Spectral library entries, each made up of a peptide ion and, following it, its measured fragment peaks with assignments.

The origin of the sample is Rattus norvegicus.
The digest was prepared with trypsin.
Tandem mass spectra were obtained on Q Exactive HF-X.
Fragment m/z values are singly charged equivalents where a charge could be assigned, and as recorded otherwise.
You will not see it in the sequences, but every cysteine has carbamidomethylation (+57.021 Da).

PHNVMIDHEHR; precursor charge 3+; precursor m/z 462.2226
<102.055, 352> = immonium E | <104.054, 1315> = immonium M | <110.072, 9891> = immonium H | <112.087, 488> = immonium R-NH3 |
<116.070, 377> | <120.081, 779> | <129.102, 5108> | <130.085, 1045> |
<136.076, 528> | <147.113, 2217> | <158.092, 790> = y1-NH3 | <162.103, 642> |
<166.062, 2371> | <169.097, 441> | <175.119, 6202> = y1 | <186.124, 2240> = int. NV-CO |
<187.108, 9999> | <207.123, 935> = a2 | <210.287, 425> | <214.118, 1117> = int. NV |
<217.137, 296> | <221.103, 1124> | <231.152, 298> | <235.120, 3239> = b2 |
<244.168, 854> | <245.123, 403> | <249.100, 1138> = int. HE-H2O | <252.103, 1586> |
<258.146, 969> | <262.145, 872> | <267.110, 1400> = int. HE | <271.181, 1061> |
<276.170, 1565> | <312.178, 2837> = y2 | <314.209, 783> | <316.164, 891> |
<333.167, 520> | <334.175, 1677> | <345.158, 509> = int. NVM | <347.161, 496> = y5^2 |
<349.173, 814> | <351.175, 615> | <379.172, 378> | <424.195, 487> = y3-NH3 |
<427.219, 313> | <441.223, 1738> = y3 | <444.256, 1176> | <445.227, 1792> |
<448.232, 659> = b4 | <469.219, 438> = y7^2 | <469.727, 407> | <482.214, 404> |
<492.254, 311> | <578.278, 5013> = y4 | <580.272, 301> | <655.322, 448> |
<656.323, 2841> | <677.289, 345> | <693.307, 1943> = y5 | <710.320, 416> |
<806.396, 1632> = y6 | <937.418, 1887> = y7 | <1151.521, 322> | <1287.594, 1722> = y10
Chance of being right: 99%

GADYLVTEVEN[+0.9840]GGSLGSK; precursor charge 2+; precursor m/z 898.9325
<129.066, 1136> = b2 | <129.102, 3000> = y1-H2O | <130.086, 606> = y1-NH3 | <136.076, 6601> = immonium Y |
<147.113, 889> = y1 | <159.114, 1457> | <174.160, 1285> | <183.113, 700> = int. VT-H2O |
<185.164, 616> | <201.125, 637> = int. VT | <231.096, 737> = int. TE | <234.144, 1052> = y2 |
<244.092, 5244> = b3 | <249.159, 2116> = int. YL-CO | <251.102, 1924> = int. DY-CO | <277.157, 3469> = int. YL |
<279.098, 1918> = int. DY | <291.166, 3198> = y3 | <305.115, 611> | <312.155, 2129> = int. VTE-H2O |
<330.165, 825> = int. VTE | <343.160, 869> | <357.175, 1267> | <362.138, 763> |
<379.161, 4531> = a4 | <392.182, 1618> = int. DYL | <404.255, 1677> = y4 | <407.157, 2942> = b4 |
<411.225, 610> | <418.198, 573> | <447.221, 932> | <449.203, 724> |
<461.205, 1167> | <462.220, 724> | <474.227, 936> | <475.220, 1452> |
<491.289, 1448> = y5 | <492.244, 3884> = a5 | <506.220, 673> | <520.241, 4004> = b5 |
<548.298, 1553> = y6 | <574.279, 920> | <587.306, 622> = y7-H2O | <591.308, 861> |
<605.326, 9999> = y7 | <619.296, 1376> | <674.344, 576> | <702.335, 2396> = b7-H2O |
<720.352, 9462> = b7 | <831.384, 2507> = b8-H2O | <849.392, 5043> = b8 | <930.460, 726> = b9-H2O |
<948.463, 3589> = b9 | <949.444, 2104> | <1051.481, 762> | <1059.493, 1136> = b10-H2O |
<1077.515, 3318> = b10 | <1160.552, 860> = y12-H2O | <1178.558, 5859> = y12 | <1179.543, 4116> |
<1259.606, 730> = y13-H2O | <1277.616, 2507> = y13 | <1278.599, 1710> | <1390.690, 570> = y14
Chance of being right: 99%